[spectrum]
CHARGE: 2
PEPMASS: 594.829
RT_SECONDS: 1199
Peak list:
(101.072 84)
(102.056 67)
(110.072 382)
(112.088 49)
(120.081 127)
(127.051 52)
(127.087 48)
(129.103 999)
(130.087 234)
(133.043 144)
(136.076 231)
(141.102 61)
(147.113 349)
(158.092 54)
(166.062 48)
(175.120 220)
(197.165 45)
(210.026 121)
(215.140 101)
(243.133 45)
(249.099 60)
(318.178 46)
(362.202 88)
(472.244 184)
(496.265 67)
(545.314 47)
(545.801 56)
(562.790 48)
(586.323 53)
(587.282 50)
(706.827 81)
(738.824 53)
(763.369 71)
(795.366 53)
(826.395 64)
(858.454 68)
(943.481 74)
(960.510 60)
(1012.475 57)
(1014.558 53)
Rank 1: KVLTEADTPSK (60%); SLEDKAAEVVK (10%)
Interpreted peaks (top candidate):
m/z 102.056: imm E
m/z 129.103: y1-H2O
m/z 130.087: y1-NH3
m/z 147.113: y1
m/z 472.244: y9-H2O^2+
m/z 586.323: parent-NH3^2+
m/z 858.454: b8
m/z 943.481: y9-H2O

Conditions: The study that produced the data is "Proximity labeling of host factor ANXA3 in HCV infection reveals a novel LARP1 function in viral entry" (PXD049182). Recorded for this sample: organism: Homo sapiens; hepatitis C virus; strain: Huh7.5; material: cell lysate streptavidin pull-down; extract: biotinylated proteins, streptavidin enrichment, in-gel trypsin digest. The peptides come from proteins digested with trypsin. Instrument and fragmentation method: Q Exactive, HCD.